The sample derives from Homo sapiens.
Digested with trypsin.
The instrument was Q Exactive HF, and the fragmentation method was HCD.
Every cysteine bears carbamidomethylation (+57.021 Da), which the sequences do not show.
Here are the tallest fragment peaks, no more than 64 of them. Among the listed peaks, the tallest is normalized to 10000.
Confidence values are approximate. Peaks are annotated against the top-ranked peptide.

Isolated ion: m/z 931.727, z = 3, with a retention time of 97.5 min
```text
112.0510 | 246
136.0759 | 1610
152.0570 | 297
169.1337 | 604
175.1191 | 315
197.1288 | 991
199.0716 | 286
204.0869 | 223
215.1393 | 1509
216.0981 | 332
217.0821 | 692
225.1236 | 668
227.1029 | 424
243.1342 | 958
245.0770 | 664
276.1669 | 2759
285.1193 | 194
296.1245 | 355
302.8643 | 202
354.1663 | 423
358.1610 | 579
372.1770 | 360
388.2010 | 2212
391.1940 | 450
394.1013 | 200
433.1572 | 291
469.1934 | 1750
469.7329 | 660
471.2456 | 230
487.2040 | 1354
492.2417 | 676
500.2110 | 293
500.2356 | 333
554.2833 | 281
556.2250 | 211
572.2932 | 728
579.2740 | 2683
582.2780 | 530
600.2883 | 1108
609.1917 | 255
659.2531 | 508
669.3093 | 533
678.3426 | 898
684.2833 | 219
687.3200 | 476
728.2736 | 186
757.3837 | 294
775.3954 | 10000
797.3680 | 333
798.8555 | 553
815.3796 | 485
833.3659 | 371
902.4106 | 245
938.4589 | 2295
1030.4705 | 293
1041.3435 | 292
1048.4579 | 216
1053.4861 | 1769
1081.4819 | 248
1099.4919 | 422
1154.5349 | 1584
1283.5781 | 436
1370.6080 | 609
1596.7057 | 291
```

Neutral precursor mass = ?
First m/z − 1.00728, then × 3: 2792.159 Da.

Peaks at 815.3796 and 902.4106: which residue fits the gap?
The spacing of 87.0310 matches serine (S), whose residue mass is 87.0320.

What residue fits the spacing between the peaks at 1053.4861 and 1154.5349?
Gap 101.0488: threonine (T), residue mass 101.0477.

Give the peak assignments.
175.1191 is y1 +R, 276.1669 is y2 +T, 391.1940 is y3 +D, 492.2417 is y4 +T, 579.2740 is y5 +S, 678.3426 is y6 +V, 775.3954 is y7 +P, 388.2010 is y7 2+, 938.4589 is y8 +Y, 469.7329 is y8 2+, 1053.4861 is y9 +D, 1154.5349 is y10 +T, 1283.5781 is y11 +E, 1370.6080 is y12 +S, 1596.7057 is y14 +PE, 798.8555 is y14 2+, 243.1342 is b2 +EI, 372.1770 is b3 +E, 487.2040 is b4 +D, 600.2883 is b5 +L, 687.3200 is b6 +S, 815.3796 is b7 +Q, 902.4106 is b8 +S, 1030.4705 is b9 +Q, 757.3837 is y7-H2O, 833.3659 is y15-H3PO4 2+, 1048.4579 is y19-H3PO4 2+, 225.1236 is b2-H2O, 354.1663 is b3-H2O, 469.1934 is b4-H2O, 582.2780 is b5-H2O, 669.3093 is b6-H2O, 797.3680 is b7-H2O, 1099.4919 is b10-H3PO4, 215.1393 is a2, 572.2932 is a5, 169.1337 is internal PV-CO, 197.1288 is internal PV, 199.0716 is internal ES-H2O, 216.0981 is internal SQ, 217.0821 is internal ES, 227.1029 is internal PE, 245.0770 is internal ED, 358.1610 is internal IED, 394.1013 is internal S(ph)PE, 433.1572 is internal SETD, 471.2456 is internal IEDL, 500.2356 is internal PVSTD, 659.2531 is internal PESETD, 136.0759 is Y immonium

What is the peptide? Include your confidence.
EIEDLSQSQS(ph)PESETDYPVSTDTR
Est. probability: 0.99